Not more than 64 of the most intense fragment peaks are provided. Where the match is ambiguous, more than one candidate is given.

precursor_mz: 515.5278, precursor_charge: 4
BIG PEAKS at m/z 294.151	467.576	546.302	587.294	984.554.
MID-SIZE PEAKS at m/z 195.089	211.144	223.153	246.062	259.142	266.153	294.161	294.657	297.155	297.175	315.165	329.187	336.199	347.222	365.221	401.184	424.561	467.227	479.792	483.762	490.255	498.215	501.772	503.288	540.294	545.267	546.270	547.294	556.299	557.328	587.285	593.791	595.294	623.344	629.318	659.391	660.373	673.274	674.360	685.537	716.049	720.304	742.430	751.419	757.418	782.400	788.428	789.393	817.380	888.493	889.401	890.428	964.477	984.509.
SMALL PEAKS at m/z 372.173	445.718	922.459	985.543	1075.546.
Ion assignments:
y6: 546.302
y7: 659.391
y8: 788.428
y10: 984.554
y17^3: 556.299
b2: 195.089
b3: 294.151
b6: 587.294
b8: 789.393
b9: 890.428
b9^2: 445.718
b11: 1075.546
b13^3: 424.561
b14^3: 467.576
y10-H2O^2: 483.762
internal IGGS: 315.165
Call: GHVVHGVCTGKPVEIGGSLGR, 0.99
Modified residues: none | Precursor error: +1.4 ppm | Intensity explained: 37% | Bonds covered: 10 of 20 | From protein: Glutamate dehydrogenase (NEF87_004432, A0ABY6HZ48) | Residues: 166-186 | Taxon: Candidatus Lokiarchaeum | Neutral mass: 2058.082 Da

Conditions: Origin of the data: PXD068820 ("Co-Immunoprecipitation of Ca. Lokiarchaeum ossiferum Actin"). Material from Candidatus Lokiarchaeum ossiferum was analysed. Sample conditions: material: formaldehyde-crosslinked cell lysate; treatment: IgG beads (control); extract: immunoprecipitation, on-bead digest. The peptides result from digestion with trypsin. The instrument used was timsTOF HT.